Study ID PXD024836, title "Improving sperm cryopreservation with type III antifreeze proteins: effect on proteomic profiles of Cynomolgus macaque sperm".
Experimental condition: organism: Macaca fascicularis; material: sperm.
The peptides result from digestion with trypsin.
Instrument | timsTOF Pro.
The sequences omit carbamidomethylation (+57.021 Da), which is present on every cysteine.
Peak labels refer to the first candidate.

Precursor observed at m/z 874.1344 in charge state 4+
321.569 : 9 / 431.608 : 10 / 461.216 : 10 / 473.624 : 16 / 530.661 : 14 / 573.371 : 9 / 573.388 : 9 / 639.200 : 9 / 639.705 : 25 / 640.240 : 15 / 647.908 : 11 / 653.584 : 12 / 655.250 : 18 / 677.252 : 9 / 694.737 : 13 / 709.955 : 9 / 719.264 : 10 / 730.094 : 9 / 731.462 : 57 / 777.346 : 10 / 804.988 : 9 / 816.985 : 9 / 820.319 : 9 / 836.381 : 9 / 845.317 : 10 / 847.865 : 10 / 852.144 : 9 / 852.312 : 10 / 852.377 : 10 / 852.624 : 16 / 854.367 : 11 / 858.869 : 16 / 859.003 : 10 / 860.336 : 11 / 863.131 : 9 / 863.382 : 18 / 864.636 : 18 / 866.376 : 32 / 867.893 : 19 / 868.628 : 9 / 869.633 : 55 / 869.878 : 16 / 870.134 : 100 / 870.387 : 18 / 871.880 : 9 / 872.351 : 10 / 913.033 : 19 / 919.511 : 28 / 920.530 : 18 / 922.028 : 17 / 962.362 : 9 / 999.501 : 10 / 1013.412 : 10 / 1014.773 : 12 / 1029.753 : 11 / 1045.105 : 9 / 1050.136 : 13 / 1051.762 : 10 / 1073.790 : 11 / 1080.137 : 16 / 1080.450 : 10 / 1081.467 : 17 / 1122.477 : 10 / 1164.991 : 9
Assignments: -
Peptide: none found
Observed mass: 3492.508 Da